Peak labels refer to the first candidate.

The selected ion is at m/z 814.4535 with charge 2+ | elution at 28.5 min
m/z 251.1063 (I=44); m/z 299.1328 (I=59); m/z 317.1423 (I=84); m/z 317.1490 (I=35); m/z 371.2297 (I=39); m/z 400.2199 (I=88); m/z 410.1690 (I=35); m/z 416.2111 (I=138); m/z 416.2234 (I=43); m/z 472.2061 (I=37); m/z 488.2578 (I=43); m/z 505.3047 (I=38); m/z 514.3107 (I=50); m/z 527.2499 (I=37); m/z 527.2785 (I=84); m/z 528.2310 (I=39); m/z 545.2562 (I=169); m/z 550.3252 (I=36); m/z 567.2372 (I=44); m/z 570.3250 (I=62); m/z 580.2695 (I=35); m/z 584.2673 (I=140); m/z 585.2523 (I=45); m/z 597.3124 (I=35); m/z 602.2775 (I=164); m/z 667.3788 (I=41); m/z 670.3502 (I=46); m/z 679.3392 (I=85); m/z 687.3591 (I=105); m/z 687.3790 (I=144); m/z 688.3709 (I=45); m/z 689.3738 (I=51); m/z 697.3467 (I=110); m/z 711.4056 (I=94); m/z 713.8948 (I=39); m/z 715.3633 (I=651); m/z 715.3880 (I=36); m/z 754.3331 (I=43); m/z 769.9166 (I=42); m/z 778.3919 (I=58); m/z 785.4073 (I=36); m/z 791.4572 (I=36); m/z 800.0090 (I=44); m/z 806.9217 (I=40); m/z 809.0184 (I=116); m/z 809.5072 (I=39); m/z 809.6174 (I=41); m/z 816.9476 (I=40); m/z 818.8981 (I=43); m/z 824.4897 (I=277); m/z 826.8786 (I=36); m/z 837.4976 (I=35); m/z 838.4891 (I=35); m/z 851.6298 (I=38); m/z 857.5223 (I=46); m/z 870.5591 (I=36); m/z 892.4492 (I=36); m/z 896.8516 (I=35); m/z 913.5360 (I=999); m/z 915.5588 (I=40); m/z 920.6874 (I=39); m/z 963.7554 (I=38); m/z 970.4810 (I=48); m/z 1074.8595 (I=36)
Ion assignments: 913.5360 is y9+ | 317.1423 is b3+ | 416.2111 is b4+ | 545.2562 is b5+ | 602.2775 is b6+ | 715.3633 is b7+ | 769.9166 is b15++ | 505.3047 is y10-NH3++ | 711.4056 is y14-H2O++ | 299.1328 is b3-H2O+ | 527.2499 is b5-H2O+ | 528.2310 is b5-NH3+ | 584.2673 is b6-H2O+ | 585.2523 is b6-NH3+ | 697.3467 is b7-H2O+ | 597.3124 is b12-H2O++ | 400.2199 is int(PSSK)
Match: TSQVEGIPSSKPTLLA
How sure: high
Alternatives: none found
Mods: none | Molecular formula: C71H122N18O25 | Calculated mass: 1626.8829 Da | Intensity explained: 54% | Bonds covered: 6 of 15 | Source protein: Microtubule-associated protein 4 (Map4, P27546) | Residues: 70-85

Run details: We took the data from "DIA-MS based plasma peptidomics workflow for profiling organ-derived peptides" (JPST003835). The sample derives from Mus musculus. Endogenous peptide extraction from mouse plasma (6 µL equivalent) and organs (400 µg equivalent); timsTOF HT LC-MS with DDA and DIA acquisition; some liver DDA runs compare precursor charge ranges 1-5 and 2-5. Experimental condition: material: cerebellum; extract: endogenous peptide extract. There was no protease digestion in this experiment. MS/MS acquired on timsTOF HT.